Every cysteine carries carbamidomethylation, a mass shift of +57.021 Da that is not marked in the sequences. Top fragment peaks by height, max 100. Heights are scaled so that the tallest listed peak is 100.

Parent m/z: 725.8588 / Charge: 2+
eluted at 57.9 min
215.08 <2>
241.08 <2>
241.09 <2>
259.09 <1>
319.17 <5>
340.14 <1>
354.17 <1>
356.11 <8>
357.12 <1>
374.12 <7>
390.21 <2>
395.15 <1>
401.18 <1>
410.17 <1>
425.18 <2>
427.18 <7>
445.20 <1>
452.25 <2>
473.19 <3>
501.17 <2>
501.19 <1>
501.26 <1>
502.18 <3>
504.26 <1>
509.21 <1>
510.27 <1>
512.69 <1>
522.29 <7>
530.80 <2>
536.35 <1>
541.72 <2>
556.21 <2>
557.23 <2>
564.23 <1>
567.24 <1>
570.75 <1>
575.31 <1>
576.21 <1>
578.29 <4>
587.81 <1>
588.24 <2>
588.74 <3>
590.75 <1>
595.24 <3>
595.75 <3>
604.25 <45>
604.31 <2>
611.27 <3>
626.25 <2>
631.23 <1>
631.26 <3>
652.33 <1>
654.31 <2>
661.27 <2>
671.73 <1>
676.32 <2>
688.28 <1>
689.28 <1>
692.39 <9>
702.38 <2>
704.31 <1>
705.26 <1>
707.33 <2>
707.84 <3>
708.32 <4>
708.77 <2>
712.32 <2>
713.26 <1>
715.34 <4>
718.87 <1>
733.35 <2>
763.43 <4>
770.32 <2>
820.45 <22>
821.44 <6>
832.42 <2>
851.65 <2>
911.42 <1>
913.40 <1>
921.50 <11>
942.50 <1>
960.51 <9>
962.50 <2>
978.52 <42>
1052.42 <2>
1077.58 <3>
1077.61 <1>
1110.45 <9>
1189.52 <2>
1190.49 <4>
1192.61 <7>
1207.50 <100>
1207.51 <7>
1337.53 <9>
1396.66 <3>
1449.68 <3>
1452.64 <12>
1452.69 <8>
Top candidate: EEDVGTGAGLFEVK
Probability correct: 99%
Modified residues: none | Matched intensity: 31% | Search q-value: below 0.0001 | Precursor neutral mass: 1449.703 Da | Order not fixed by the main ion series: G9-L10, F11-K14
Labelled peaks:
241.08 b2-H2O
259.09 b2
356.11 b3-H2O
374.12 b3
452.25 y9-H2O²⁺
473.19 b4
522.29 y4
530.80 y11-NH3²⁺
587.81 y12-H2O²⁺
631.26 b6
652.33 y13-H2O²⁺
688.28 b7
692.39 y6
763.43 y7
820.45 y8
911.42 b10-H2O
921.50 y9
960.51 y10-H2O
978.52 y10
1077.58 y11
1192.61 y12

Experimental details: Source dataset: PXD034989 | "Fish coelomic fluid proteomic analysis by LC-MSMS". The digestion used trypsin. What were the spectra measured on? timsTOF Pro.